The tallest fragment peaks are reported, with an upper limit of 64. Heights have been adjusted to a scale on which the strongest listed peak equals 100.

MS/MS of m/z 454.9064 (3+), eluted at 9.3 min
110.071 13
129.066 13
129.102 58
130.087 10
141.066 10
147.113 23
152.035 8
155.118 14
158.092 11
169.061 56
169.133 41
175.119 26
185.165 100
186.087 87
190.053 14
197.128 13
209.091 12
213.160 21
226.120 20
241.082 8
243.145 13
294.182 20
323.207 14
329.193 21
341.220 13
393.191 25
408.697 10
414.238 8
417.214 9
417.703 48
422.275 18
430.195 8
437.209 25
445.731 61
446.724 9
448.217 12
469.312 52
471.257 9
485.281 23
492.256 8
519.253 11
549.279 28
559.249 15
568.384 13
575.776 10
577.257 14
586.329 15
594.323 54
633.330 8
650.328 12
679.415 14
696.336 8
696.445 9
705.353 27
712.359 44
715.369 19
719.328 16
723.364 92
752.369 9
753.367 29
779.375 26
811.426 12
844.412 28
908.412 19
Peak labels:
175.119 → y1 +R
393.191 → y3 +AM[Oxidation]
492.256 → y4 +V
549.279 → y5 +G
650.328 → y6 +T
779.375 → y7 +E
908.412 → y8 +E
575.776 → y10²⁺ +NK
417.214 → y11³⁺ +V
213.160 → b2 +LV
158.092 → y1-NH3
329.193 → y3-CH4SO
485.281 → y5-CH4SO
586.329 → y6-CH4SO
715.369 → y7-CH4SO
844.412 → y8-CH4SO
185.165 → a2
Proposed peptide: LVNKEETGVAM[Oxidation]R (0.99)
Calculated mass: 1361.6973 Da
Cleavages seen: 9 of 11
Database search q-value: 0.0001
Neutral mass: 1361.697 Da
Residues the ladder does not order: N3-K4, A10-M11

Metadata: The sample comes from Bos taurus. Conditions of this sample: strain: Holstein; material: rumen epithelium. Protease used: trypsin. Instrument: Q Exactive HF (fragmentation by HCD).